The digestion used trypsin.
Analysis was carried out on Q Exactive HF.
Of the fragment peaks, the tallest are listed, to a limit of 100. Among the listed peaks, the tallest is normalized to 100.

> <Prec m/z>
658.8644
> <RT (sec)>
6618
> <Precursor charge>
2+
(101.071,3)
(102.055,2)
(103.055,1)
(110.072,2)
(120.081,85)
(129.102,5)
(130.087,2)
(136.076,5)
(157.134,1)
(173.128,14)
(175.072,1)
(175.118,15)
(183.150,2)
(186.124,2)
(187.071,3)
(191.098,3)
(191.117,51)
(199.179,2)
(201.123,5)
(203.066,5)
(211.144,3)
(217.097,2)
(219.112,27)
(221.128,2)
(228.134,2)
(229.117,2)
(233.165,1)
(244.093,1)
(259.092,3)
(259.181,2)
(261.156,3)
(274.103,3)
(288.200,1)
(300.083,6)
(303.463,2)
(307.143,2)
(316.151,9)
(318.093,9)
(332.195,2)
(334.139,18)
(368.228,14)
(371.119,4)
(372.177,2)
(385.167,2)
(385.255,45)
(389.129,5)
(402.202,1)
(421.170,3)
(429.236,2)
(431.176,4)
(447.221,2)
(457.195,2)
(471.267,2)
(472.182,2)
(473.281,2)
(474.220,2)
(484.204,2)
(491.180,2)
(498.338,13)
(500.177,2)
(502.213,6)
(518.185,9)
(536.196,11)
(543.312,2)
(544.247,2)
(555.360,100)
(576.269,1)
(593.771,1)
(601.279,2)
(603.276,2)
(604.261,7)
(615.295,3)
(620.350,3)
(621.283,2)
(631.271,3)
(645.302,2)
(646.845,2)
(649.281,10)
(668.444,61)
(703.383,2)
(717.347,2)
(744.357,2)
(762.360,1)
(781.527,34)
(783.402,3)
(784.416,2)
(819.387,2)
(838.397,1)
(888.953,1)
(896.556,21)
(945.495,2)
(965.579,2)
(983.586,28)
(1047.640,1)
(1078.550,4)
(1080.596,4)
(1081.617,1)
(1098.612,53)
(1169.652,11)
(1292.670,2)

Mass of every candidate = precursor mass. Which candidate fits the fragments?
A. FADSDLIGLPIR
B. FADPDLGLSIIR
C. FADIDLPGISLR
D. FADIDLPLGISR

A

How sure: near certain
What each peak is: 555.36 [y5+] | 120.08 [Imm-F] | 668.44 [y6+] | 1098.61 [y10+] | 191.12 [a2+] | 385.26 [y3+] | 781.53 [y7+] | 983.59 [y9+] | 219.11 [b2+] | 896.56 [y8+] | 334.14 [b3+] | 175.12 [y1+] | 368.23 [y3-NH3+] | 498.34 [y4+] | 536.20 [b5+] | 1169.65 [y11+] | 649.28 [b6+] | 318.09 [int(DSD)] | 518.19 [b5-H2O+] | 316.15 [int(SDL)] | 300.08 [int(DSD-H2O)] | 203.07 [int(DS)] | 201.12 [int(DL-CO)] | 389.13 [int(ADSD)] | 431.18 [int(DSDL)] | 1080.60 [y10-H2O+] | 631.27 [b6-H2O+] | 421.17 [b4+] | 187.07 [int(AD)] | 211.14 [int(LP)] | 274.10 [int(ADS)] | 229.12 [int(DL)] | 819.39 [b8+] | 621.28 [a6+] | 744.36 [b7-H2O+] | 183.15 [int(LP-CO)] | 965.58 [y9-H2O+] | 429.24 [int(SDLI)] | 762.36 [b7+] | 175.07 [int(DS-CO)] | 288.20 [y2+]